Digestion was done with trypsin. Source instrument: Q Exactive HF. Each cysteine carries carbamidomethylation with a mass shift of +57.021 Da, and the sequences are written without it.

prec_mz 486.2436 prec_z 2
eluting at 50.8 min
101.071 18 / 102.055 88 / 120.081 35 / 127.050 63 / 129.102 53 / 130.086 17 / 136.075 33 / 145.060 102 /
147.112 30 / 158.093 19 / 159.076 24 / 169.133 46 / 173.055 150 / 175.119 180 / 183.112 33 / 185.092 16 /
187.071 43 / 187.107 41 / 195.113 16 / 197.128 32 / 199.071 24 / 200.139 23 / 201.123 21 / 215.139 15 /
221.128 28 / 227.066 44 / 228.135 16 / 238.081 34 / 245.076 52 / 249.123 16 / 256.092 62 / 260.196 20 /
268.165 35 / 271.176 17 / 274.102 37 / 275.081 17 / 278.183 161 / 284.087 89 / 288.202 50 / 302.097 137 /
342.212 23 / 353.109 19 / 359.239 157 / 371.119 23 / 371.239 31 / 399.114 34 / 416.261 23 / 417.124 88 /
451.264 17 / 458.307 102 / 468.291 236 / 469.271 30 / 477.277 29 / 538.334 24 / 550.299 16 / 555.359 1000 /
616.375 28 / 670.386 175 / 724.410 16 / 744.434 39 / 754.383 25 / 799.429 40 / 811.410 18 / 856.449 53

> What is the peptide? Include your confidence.
N[Deamidated]GEDPVAIR (99%)

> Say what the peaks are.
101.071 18 n/a / 102.055 88 immonium E / 120.081 35 n/a / 127.050 63 n/a / 129.102 53 n/a / 130.086 17 n/a / 136.075 33 n/a / 145.060 102 a2 /
147.112 30 n/a / 158.093 19 y1-17 / 159.076 24 internal GE-28 / 169.133 46 internal PV-28 / 173.055 150 b2 / 175.119 180 y1 / 183.112 33 n/a / 185.092 16 n/a /
187.071 43 internal GE / 187.107 41 n/a / 195.113 16 n/a / 197.128 32 internal PV / 199.071 24 n/a / 200.139 23 n/a / 201.123 21 n/a / 215.139 15 n/a /
221.128 28 n/a / 227.066 44 internal ED-18 / 228.135 16 n/a / 238.081 34 n/a / 245.076 52 internal ED / 249.123 16 n/a / 256.092 62 n/a / 260.196 20 n/a /
268.165 35 internal PVA / 271.176 17 y2-17 / 274.102 37 a3 / 275.081 17 n/a / 278.183 161 y5^2 / 284.087 89 b3-18 / 288.202 50 y2 / 302.097 137 b3 /
342.212 23 y3-17 / 353.109 19 n/a / 359.239 157 y3 / 371.119 23 n/a / 371.239 31 n/a / 399.114 34 b4-18 / 416.261 23 n/a / 417.124 88 b4 /
451.264 17 n/a / 458.307 102 y4 / 468.291 236 n/a / 469.271 30 n/a / 477.277 29 n/a / 538.334 24 y5-17 / 550.299 16 n/a / 555.359 1000 y5 /
616.375 28 n/a / 670.386 175 y6 / 724.410 16 n/a / 744.434 39 n/a / 754.383 25 n/a / 799.429 40 y7 / 811.410 18 n/a / 856.449 53 y8

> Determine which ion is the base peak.
For m/z 555.359, the assignment is y5: the last 5 residues (PVAIR), charge 1+.

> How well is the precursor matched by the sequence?
The mass error is +0.7 ppm, as the calculated m/z is 486.2433.

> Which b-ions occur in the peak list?
b2, b3 and b4.